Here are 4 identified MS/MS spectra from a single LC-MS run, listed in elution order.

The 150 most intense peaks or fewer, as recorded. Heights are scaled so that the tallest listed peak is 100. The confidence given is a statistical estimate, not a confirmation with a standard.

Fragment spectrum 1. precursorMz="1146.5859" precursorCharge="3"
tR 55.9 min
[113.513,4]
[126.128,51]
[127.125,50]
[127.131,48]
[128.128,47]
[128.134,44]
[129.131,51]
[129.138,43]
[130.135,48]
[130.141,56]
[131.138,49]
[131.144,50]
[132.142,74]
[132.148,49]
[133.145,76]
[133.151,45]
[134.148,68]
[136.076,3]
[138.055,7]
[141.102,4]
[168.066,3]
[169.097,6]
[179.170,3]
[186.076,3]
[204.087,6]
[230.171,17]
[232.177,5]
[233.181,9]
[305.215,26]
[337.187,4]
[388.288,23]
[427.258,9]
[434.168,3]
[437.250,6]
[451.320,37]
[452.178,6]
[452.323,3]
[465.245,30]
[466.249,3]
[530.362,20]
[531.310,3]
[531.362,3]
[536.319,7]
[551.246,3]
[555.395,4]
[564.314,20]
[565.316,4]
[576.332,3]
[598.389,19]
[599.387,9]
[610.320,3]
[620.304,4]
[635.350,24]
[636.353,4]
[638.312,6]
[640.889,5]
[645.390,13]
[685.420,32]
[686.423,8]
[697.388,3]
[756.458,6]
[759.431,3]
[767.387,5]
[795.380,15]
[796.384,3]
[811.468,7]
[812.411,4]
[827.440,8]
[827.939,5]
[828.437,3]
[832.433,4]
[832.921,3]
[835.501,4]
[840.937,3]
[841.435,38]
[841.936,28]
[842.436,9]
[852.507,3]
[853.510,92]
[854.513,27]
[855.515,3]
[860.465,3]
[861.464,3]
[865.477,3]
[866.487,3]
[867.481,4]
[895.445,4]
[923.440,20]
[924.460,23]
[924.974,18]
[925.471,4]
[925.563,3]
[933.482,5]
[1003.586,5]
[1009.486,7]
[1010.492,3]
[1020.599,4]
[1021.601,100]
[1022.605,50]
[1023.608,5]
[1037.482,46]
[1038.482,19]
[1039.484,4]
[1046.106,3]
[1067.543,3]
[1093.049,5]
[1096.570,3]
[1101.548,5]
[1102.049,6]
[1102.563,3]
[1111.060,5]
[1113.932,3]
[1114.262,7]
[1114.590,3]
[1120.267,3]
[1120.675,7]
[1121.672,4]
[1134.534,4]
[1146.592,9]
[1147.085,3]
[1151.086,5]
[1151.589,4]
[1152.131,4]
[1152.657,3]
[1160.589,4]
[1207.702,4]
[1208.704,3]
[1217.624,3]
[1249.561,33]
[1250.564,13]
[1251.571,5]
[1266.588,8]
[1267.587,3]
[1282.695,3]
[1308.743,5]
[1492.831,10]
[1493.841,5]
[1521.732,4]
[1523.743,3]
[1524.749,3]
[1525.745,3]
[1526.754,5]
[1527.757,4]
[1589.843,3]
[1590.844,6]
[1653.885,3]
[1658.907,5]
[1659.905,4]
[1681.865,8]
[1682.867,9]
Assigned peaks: 126.128 reporter ion, 127.125 reporter ion, 127.131 reporter ion, 128.128 reporter ion, 128.134 reporter ion, 129.131 reporter ion, 129.138 reporter ion, 130.135 reporter ion, 130.141 reporter ion, 131.138 reporter ion, 131.144 reporter ion, 132.142 reporter ion, 132.148 reporter ion, 133.145 reporter ion, 133.151 reporter ion, 134.148 reporter ion, 141.102 int PA-28, 169.097 int PA, 305.215 intact tag, 337.187 int PAPA, 427.258 y5(2+), 437.250 a1, 451.320 y1, 452.323 y1 13C, 465.245 b1, 466.249 b1 13C, 530.362 int K[TMTpro]P, 531.362 int K[TMTpro]P 13C, 536.319 a2, 564.314 b2, 565.316 b2 13C, 598.389 y2, 599.387 y2 13C, 635.350 b3, 636.353 b3 13C, 645.390 int PDK[TMTpro], 685.420 y3, 686.423 y3 13C, 756.458 y4, 759.431 int NPDK[TMTpro], 767.387 a4, 795.380 b4, 796.384 b4 13C, 832.433 b9-18(2+), 832.921 b9-17(2+), 835.501 y5-18, 841.435 b9(2+), 841.936 b9(2+) 13C, 842.436 b9(2+) 13C2, 853.510 y5, 854.513 y5 13C, 855.515 y5 13C2, 895.445 a5, 923.440 b5, 1003.586 y7-18, 1009.486 a6, 1010.492 a6 13C, 1021.601 y7, 1022.605 y7 13C, 1023.608 y7 13C2, 1037.482 b6, 1038.482 b6 13C, 1039.484 b6 13C2, 1046.106 y15-98(2+), 1113.932 parent-98(3+), 1114.262 parent-98(3+) 13C, 1114.590 parent-98(3+) 13C2, 1120.675 y8, 1121.672 y8 13C, 1134.534 b7, 1146.592 parent(3+), 1207.702 y9, 1208.704 y9 13C, 1249.561 b8, 1250.564 b8 13C, 1251.571 b8 13C2, 1308.743 y10, 1492.831 y12, 1493.841 y12 13C, 1658.907 y14-98, 1659.905 y14-98 13C, 1681.865 b9, 1682.867 b9 13C
Candidate: [TMTpro]-C[Carbamidomethyl]VAC[Carbamidomethyl]QNPDK[TMTpro]PS[Phospho]PSTSVPAPASFK[TMTpro] [0.95]
Theoretical neutral mass: 3436.7342 Da
Matched intensity: 84%
Protein match: E3 SUMO-protein ligase RanBP2 (RANBP2, P49792)

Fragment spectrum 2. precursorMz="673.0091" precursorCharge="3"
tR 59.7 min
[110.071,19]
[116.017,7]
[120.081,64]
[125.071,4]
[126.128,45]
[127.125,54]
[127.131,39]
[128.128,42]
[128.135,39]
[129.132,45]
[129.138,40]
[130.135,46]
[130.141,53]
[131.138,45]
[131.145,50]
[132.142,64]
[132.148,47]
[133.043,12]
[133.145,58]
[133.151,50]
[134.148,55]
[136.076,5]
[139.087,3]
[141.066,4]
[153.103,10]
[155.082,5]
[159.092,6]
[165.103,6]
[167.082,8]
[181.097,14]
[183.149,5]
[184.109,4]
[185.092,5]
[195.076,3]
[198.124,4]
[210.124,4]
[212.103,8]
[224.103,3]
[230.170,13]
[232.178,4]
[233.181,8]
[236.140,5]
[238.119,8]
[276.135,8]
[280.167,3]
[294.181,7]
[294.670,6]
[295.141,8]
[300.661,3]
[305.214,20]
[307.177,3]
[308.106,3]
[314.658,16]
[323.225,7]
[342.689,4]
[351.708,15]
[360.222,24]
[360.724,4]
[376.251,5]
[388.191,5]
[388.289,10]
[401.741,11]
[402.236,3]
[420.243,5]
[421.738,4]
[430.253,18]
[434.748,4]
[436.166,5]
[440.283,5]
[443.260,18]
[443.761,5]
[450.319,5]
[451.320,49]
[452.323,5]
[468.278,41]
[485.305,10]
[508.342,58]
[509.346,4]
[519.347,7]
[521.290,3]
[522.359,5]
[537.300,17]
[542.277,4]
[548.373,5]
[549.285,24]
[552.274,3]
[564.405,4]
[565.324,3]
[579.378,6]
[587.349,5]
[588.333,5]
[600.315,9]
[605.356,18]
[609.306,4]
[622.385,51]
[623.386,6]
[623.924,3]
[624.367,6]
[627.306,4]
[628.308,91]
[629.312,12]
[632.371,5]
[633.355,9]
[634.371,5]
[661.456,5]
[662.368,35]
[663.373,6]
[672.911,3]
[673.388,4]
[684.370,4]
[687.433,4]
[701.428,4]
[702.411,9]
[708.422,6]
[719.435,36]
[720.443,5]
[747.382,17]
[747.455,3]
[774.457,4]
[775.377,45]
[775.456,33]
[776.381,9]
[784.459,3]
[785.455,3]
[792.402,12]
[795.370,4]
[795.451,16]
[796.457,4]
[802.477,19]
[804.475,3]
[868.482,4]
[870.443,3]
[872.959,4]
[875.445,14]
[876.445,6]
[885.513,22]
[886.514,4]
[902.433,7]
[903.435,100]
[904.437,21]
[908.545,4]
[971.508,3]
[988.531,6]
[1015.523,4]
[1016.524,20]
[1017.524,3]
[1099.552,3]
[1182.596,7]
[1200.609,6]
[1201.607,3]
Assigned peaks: 120.081 imm(F), 126.128 reporter ion, 127.125 reporter ion, 127.131 reporter ion, 128.128 reporter ion, 128.135 reporter ion, 129.132 reporter ion, 129.138 reporter ion, 130.135 reporter ion, 130.141 reporter ion, 131.138 reporter ion, 131.145 reporter ion, 132.142 reporter ion, 132.148 reporter ion, 133.043 imm(C(cam)), 133.145 reporter ion, 133.151 reporter ion, 134.148 reporter ion, 136.076 imm(Y), 184.109 int PN-28, 212.103 int PN, 276.135 int FQ, 305.214 intact tag, 308.106 int C[Carbamidomethyl]F, 351.708 y4-17(2+), 360.222 y4(2+), 360.724 y4(2+) 13C, 401.741 y5-98(2+), 436.166 int C[Carbamidomethyl]FQ, 440.283 a1, 451.320 y1, 452.323 y1 13C, 468.278 b1, 508.342 y2, 509.346 y2 13C, 549.285 y7-17(2+), 600.315 a2, 605.356 y3-17, 622.385 y3, 623.386 y3 13C, 628.308 b2, 629.312 b2 13C, 701.428 y4-18, 702.411 y4-17, 719.435 y4, 720.443 y4 13C, 747.382 a3, 775.377 b3, 776.381 b3 13C, 802.477 y5-98, 875.445 a4, 876.445 a4 13C, 903.435 b4, 904.437 b4 13C, 988.531 a5, 1016.524 b5, 1017.524 b5 13C, 1099.552 b6-18, 1200.609 b7-98, 1201.607 b7-98 13C
Candidate: [TMTpro]-YC[Carbamidomethyl]FQITT[Phospho]PNGK[TMTpro] [0.95]
Theoretical neutral mass: 2016.0037 Da
Matched intensity: 73%
Protein match: DCC-interacting protein 13-beta (APPL2, Q8NEU8)

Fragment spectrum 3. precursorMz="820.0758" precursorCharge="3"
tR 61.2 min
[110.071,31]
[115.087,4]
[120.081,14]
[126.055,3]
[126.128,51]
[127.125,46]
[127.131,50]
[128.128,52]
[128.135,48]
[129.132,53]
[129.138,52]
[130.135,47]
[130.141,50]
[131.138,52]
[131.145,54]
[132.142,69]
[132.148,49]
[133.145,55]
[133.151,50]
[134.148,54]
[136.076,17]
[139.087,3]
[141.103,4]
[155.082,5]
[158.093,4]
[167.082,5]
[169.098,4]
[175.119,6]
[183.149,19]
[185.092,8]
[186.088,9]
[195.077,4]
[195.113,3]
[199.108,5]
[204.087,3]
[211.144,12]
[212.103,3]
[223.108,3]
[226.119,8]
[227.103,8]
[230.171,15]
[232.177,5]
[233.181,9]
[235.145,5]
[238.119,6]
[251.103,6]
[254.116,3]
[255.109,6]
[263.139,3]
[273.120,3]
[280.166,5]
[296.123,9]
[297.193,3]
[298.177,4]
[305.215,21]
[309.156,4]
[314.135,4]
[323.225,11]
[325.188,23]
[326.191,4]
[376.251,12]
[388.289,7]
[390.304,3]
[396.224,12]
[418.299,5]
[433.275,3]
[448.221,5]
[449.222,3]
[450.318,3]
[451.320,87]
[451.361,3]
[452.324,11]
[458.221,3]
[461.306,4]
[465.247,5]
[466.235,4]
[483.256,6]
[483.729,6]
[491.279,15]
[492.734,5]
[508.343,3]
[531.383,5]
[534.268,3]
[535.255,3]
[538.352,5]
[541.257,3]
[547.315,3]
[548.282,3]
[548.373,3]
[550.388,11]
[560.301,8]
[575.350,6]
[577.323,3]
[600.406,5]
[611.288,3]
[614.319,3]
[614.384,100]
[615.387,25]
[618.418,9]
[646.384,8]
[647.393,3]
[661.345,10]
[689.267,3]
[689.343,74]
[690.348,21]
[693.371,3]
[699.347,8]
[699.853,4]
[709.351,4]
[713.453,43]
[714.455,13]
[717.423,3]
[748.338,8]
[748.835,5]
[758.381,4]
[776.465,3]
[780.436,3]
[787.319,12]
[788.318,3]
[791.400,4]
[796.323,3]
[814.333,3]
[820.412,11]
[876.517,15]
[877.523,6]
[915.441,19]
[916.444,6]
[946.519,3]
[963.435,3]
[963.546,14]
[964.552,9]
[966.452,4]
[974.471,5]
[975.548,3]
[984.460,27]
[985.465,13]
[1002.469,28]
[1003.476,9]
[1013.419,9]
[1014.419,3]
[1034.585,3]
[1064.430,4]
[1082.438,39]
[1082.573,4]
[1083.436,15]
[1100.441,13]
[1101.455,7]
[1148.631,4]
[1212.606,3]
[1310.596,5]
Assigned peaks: 126.128 reporter ion, 127.125 reporter ion, 127.131 reporter ion, 128.128 reporter ion, 128.135 reporter ion, 129.132 reporter ion, 129.138 reporter ion, 130.135 reporter ion, 130.141 reporter ion, 131.138 reporter ion, 131.145 reporter ion, 132.142 reporter ion, 132.148 reporter ion, 133.145 reporter ion, 133.151 reporter ion, 134.148 reporter ion, 136.076 imm(Y), 158.093 int NA-28, 167.082 int SP-18, 183.149 int PL-28, 185.092 int SP, 186.088 int NA, 199.108 int EP-28, 211.144 int PL, 223.108 int SY-28, 227.103 int EP, 235.145 int YV-28, 251.103 int SY, 255.109 int NAS-18, 263.139 int YV, 273.120 int NAS, 280.166 int SPL-18, 296.123 int PES-18, 298.177 int SPL, 305.215 intact tag, 314.135 int PES, 325.188 int PLN, 326.191 int PLN 13C, 376.251 b1, 396.224 int PLNA, 451.320 y1, 452.324 y1 13C, 483.256 int PLNAS, 491.279 b2, 560.301 b3-98, 614.384 y2, 615.387 y2 13C, 689.343 b4-98, 690.348 b4-98 13C, 713.453 y3, 714.455 y3 13C, 787.319 b4, 788.318 b4 13C, 876.517 y4, 877.523 y4 13C, 915.441 b6-98, 916.444 b6-98 13C, 946.519 y5-17, 963.546 y5, 964.552 y5 13C, 1002.469 b7-98, 1003.476 b7-98 13C, 1013.419 b6, 1014.419 b6 13C, 1034.585 y6, 1082.438 b7-18, 1083.436 b7-18 13C, 1100.441 b7, 1148.631 y7, 1212.606 b9-98, 1310.596 b9
Candidate: [TMTpro]-ADS[Phospho]EPESPLNASYVYK[TMTpro] [0.99]
Theoretical neutral mass: 2457.1962 Da
Matched intensity: 79%
Protein match: Probable ATP-dependent RNA helicase DDX59 (DDX59, Q5T1V6)

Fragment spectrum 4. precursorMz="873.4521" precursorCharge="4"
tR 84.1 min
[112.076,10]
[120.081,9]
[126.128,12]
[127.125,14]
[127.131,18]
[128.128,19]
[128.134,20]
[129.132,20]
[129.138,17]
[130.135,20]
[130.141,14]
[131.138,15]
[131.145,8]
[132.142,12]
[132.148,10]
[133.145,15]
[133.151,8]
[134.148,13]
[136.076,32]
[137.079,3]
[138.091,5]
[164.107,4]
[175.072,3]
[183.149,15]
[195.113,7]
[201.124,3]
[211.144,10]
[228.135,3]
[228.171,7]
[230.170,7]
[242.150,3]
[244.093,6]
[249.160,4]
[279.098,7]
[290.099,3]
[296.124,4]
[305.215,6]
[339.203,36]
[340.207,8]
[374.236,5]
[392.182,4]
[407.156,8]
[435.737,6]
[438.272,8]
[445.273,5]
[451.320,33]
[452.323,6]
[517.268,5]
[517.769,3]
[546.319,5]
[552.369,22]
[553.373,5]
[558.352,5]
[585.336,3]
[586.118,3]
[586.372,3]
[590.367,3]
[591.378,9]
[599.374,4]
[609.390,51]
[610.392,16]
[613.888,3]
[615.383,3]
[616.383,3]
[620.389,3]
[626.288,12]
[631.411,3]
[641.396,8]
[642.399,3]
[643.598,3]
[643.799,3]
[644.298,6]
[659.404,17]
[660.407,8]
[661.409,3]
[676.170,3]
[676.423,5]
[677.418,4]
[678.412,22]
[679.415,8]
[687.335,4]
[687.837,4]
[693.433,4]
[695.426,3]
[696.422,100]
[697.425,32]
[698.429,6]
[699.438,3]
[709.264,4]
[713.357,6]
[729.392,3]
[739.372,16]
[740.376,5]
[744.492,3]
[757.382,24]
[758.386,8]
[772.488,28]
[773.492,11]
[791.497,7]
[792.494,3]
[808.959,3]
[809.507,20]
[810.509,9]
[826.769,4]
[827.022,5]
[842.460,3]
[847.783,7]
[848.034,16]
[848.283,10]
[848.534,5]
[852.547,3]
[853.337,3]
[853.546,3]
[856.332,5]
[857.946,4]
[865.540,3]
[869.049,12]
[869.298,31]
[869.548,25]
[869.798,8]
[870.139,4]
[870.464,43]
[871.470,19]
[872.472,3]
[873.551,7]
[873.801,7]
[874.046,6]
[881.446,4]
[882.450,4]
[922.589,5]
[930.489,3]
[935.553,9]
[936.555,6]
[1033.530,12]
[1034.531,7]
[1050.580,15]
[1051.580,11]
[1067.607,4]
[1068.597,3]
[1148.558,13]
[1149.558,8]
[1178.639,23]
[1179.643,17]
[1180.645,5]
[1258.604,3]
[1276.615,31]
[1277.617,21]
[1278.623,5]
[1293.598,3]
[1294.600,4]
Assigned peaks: 120.081 imm(F), 126.128 reporter ion, 127.125 reporter ion, 127.131 reporter ion, 128.128 reporter ion, 128.134 reporter ion, 129.132 reporter ion, 129.138 reporter ion, 130.135 reporter ion, 130.141 reporter ion, 131.138 reporter ion, 131.145 reporter ion, 132.142 reporter ion, 132.148 reporter ion, 133.145 reporter ion, 133.151 reporter ion, 134.148 reporter ion, 136.076 imm(Y), 137.079 imm(Y) 13C, 175.072 int SS, 183.149 int PL-28, 201.124 int IS, 211.144 int PL, 228.135 int QV, 242.150 int LQ, 244.093 int DQ, 279.098 int YD, 290.099 int SSD, 305.215 intact tag, 339.203 int QPL, 340.207 int QPL 13C, 392.182 int LYD, 407.156 int YDQ, 438.272 int PLQV, 445.273 b2-98, 451.320 y1, 452.323 y1 13C, 546.319 b3-98, 552.369 y2, 553.373 y2 13C, 585.336 int PLQVF, 591.378 y3-18, 609.390 y3, 610.392 y3 13C, 626.288 b3-18, 644.298 b3, 659.404 b4-98, 660.407 b4-98 13C, 661.409 b4-98 13C2, 678.412 y4-18, 679.415 y4-18 13C, 696.422 y4, 697.425 y4 13C, 698.429 y4 13C2, 699.438 y4 13C3, 729.392 a4, 739.372 b4-18, 740.376 b4-18 13C, 757.382 b4, 758.386 b4 13C, 772.488 b5-98, 773.492 b5-98 13C, 791.497 y5-18, 792.494 y5-18 13C, 809.507 y5, 810.509 y5 13C, 870.464 b5, 871.470 b5 13C, 872.472 b5 13C2, 922.589 y6, 930.489 y16-17(2+), 935.553 b6-98, 936.555 b6-98 13C, 1033.530 b6, 1034.531 b6 13C, 1050.580 b7-98, 1051.580 b7-98 13C, 1148.558 b7, 1149.558 b7 13C, 1178.639 b8-98, 1179.643 b8-98 13C, 1180.645 b8-98 13C2, 1258.604 b8-18, 1276.615 b8, 1277.617 b8 13C, 1278.623 b8 13C2
Candidate: [TMTpro]-S[Phospho]ATLLYDQPLQVFTGSSSSSDLISGTK[TMTpro] [0.98]
Theoretical neutral mass: 3489.7777 Da
Matched intensity: 77%
Protein match: Erbin (ERBIN, Q96RT1)

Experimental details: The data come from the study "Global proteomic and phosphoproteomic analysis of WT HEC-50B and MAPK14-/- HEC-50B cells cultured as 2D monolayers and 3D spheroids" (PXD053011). Organism: Homo sapiens. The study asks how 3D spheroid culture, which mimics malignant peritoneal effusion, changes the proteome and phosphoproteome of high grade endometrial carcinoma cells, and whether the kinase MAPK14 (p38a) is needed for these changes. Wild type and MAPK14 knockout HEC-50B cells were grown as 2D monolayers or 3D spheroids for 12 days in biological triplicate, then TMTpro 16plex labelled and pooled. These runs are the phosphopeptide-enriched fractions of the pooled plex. The sample: strain: HEC-50B; material: cells; time: 12 days culture; extract: phosphopeptides (Fe-NTA enrichment); mixed conditions: wild type and MAPK14 knockout, 2D monolayer and 3D spheroid; fraction: 3. The sample was digested using trypsin. Mass spectrometer: Orbitrap Exploris 480. Fragmentation method: HCD.